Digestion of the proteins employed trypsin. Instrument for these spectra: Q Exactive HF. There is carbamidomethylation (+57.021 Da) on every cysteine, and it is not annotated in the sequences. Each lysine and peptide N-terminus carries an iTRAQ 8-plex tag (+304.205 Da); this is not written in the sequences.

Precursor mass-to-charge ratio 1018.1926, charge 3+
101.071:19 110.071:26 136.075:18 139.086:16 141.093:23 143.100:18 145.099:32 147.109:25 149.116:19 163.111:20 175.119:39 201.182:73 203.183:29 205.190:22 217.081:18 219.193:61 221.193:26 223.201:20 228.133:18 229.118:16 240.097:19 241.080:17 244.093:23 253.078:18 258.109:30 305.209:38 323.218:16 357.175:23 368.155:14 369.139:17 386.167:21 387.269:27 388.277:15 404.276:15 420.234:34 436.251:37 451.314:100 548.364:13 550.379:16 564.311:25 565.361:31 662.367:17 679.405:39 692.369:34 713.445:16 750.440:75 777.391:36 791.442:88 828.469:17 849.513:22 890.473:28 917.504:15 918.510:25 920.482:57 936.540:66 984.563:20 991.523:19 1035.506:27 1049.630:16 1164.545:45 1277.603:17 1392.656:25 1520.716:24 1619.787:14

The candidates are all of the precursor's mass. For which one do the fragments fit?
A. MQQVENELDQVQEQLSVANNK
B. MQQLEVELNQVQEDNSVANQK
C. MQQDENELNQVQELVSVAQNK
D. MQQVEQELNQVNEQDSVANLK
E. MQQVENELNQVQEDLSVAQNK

The answer is A, MQQVENELDQVQEQLSVANNK. Match counts for b and y ions: 12 for A, 4 for B, 6 for C, 6 for D and 7 for E.

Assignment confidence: 99%
Fragment ions: 451.314 y(1)+ +K; 565.361 y(2)+ +N; 679.405 y(3)+ +N; 750.440 y(4)+ +A; 849.513 y(5)+ +V; 936.540 y(6)+ +S; 1049.630 y(7)+ +L; 436.251 b(1)+ +M; 564.311 b(2)+ +Q; 692.369 b(3)+ +Q; 791.442 b(4)+ +V; 920.482 b(5)+ +E; 357.175 int QVE; 368.155 int QEQ-H2O; 386.167 int QEQ; 101.071 imm Q